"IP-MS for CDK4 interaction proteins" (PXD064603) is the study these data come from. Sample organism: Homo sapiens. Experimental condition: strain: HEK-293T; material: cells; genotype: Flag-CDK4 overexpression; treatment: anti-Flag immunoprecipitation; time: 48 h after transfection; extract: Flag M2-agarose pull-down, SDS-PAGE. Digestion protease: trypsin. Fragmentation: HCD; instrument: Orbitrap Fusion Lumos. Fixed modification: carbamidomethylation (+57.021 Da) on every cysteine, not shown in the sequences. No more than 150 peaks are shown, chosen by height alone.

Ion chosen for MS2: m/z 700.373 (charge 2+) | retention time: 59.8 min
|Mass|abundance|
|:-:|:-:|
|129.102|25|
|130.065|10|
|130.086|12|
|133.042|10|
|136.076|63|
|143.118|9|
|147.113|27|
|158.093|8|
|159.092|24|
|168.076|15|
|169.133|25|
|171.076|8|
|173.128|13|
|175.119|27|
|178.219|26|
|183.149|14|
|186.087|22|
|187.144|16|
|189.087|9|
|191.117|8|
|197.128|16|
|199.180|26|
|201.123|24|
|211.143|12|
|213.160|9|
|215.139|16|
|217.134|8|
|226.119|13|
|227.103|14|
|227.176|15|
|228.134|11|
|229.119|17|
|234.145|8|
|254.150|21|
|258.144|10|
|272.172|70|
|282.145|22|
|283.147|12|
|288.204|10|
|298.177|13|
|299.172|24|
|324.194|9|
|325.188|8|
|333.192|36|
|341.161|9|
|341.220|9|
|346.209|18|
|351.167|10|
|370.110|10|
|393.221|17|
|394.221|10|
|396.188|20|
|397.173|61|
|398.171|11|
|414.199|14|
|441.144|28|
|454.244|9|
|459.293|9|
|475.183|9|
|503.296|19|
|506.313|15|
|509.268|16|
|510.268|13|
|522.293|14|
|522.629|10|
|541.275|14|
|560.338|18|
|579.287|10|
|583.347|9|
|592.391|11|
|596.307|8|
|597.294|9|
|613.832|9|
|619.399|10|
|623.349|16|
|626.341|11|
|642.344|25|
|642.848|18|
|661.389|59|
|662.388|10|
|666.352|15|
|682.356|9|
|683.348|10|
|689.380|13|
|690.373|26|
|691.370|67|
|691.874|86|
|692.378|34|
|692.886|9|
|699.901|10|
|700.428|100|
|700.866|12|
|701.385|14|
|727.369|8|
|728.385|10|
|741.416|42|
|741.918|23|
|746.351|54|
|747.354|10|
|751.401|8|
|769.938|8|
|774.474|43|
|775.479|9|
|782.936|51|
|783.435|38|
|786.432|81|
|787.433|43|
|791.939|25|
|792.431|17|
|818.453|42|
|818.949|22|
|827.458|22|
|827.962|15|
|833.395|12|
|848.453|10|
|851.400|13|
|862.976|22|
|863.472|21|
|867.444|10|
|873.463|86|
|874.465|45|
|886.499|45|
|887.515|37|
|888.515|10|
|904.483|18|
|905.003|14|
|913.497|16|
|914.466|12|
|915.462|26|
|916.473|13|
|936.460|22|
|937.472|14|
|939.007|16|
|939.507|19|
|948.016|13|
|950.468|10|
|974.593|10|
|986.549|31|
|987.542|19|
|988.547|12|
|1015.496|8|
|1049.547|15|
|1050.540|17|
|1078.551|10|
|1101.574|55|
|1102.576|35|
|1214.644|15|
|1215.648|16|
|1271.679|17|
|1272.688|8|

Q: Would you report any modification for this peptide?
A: Modifications to report: none.

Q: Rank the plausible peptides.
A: QGIDLSPWGLWK (firm)

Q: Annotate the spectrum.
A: y1-H2O 129.102, y1-NH3 130.086, y1 147.113, a2 158.093, imm. W 159.092, b2-H2O 168.076, b2 186.087, b3-NH3 282.145, internal LSP 298.177, b3 299.172, y2 333.192, internal PWG 341.161, b4-H2O 396.188, b4-NH3 397.173, b4 414.199, internal PWGL 454.244, y4 503.296, b5-H2O 509.268, b6-H2O 596.307, b6-NH3 597.294, y5 689.380, parent-H2O++ 691.370, parent-H2O++ isotope 691.874, parent-H2O++ 2nd isotope 692.378, parent-H2O++ 3rd isotope 692.886, y6 786.432, y6 isotope 787.433, y7 873.463, y7 isotope 874.465, b9-H2O 936.460, b9-H2O isotope 937.472, y8 986.549, b10-H2O 1049.547, y9 1101.574, y9 isotope 1102.576, y11 1271.679, y11 isotope 1272.688

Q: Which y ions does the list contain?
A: y1, y2, y4, y5, y6, y7, y8, y9 and y11.

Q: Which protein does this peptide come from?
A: Broad substrate specificity ATP-binding cassette transporter ABCG2 (ABCG2, Q9UNQ0), residues 617 to 628.

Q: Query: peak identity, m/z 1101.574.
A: The signal at m/z 1101.574 corresponds to y9, namely the last 9 residues (DLSPWGLWK), charge 1+.

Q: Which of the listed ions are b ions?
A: b2, b3 and b4.